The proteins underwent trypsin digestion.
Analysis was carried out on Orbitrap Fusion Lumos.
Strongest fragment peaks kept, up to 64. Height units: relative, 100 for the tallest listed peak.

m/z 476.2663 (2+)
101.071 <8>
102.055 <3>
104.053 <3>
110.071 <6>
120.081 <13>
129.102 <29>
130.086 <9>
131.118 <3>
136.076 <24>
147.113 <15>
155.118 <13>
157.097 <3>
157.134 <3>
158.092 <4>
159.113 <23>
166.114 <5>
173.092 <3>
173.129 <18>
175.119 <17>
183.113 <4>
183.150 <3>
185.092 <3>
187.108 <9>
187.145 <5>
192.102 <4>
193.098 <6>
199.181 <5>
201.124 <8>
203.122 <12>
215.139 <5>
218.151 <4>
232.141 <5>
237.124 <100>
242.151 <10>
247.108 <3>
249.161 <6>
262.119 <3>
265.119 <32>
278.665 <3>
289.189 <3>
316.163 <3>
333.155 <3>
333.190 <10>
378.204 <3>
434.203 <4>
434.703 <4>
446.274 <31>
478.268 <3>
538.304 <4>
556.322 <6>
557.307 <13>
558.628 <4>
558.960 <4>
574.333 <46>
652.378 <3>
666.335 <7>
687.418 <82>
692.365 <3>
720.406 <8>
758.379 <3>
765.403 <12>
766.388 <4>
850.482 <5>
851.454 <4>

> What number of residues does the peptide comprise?
Residues: 8.

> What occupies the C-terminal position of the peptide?
That is arginine (R).

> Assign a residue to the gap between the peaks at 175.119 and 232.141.
Taking the difference yields 57.022, in agreement with glycine (G), residue mass 57.021.

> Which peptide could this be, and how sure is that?
TYLQLTGR
Reliability: 0.99

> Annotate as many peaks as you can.
101.071 [imm. Q] | 136.076 [imm. Y] | 158.092 [y1-NH3] | 175.119 [y1] | 187.145 [int(LT-CO)] | 215.139 [int(LT)] | 232.141 [y2] | 237.124 [a2] | 242.151 [int(LQ)] | 247.108 [b2-H2O] | 265.119 [b2] | 278.665 [y5-H2O^2] | 316.163 [y3-NH3] | 333.190 [y3] | 378.204 [b3] | 446.274 [y4] | 556.322 [y5-H2O] | 557.307 [y5-NH3] | 574.333 [y5] | 687.418 [y6] | 850.482 [y7]

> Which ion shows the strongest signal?
The peak at m/z 237.124 is the ion a2, which here means the first 2 residues (TY), charge 1+, minus CO.

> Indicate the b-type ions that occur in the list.
b2 and b3.

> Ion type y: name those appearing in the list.
y1, y2, y3, y4, y5, y6 and y7.

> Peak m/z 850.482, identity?
m/z 850.482 is assigned as y7, that is, the last 7 residues (YLQLTGR), charge 1+.